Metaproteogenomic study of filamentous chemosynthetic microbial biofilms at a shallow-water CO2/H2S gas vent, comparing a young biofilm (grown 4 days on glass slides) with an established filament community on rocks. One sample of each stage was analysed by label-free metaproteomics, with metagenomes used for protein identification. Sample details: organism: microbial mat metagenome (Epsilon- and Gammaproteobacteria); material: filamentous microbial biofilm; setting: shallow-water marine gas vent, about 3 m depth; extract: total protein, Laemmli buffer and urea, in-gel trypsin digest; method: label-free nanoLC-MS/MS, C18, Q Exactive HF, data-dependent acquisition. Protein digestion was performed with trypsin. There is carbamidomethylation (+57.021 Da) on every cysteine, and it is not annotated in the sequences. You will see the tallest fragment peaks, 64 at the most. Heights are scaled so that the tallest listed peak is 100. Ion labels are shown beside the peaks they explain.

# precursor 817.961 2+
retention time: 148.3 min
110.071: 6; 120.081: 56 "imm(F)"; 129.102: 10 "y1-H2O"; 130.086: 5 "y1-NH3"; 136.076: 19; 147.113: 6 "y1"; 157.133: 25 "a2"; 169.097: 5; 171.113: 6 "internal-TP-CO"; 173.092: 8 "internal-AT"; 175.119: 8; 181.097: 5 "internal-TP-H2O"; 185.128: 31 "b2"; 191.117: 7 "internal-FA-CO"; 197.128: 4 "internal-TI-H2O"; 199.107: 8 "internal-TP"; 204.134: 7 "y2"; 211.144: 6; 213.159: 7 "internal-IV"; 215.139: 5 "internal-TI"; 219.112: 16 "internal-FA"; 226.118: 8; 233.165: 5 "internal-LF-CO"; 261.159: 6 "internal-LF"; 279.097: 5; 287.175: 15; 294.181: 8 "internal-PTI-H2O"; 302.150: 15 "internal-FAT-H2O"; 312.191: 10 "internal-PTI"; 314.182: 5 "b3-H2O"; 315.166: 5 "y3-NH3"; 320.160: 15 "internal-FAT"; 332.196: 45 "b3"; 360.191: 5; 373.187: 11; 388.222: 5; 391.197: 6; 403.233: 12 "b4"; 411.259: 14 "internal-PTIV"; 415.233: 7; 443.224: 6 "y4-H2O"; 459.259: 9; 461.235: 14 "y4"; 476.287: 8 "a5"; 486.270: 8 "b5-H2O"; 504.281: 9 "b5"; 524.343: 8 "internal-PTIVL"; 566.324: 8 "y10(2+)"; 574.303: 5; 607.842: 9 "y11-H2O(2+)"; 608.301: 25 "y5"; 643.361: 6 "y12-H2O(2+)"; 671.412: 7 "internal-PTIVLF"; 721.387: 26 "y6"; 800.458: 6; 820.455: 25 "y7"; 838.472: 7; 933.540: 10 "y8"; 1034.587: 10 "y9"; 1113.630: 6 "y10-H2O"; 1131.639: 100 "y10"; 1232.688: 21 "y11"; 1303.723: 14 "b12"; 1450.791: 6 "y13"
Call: ALFATPTIVLFEQGK
Confidence: 0.99
Mods: none; Theoretical neutral mass: 1633.9079 Da; Share of listed intensity explained: 84%; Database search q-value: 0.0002; Residues whose order the peaks leave open: A1-L2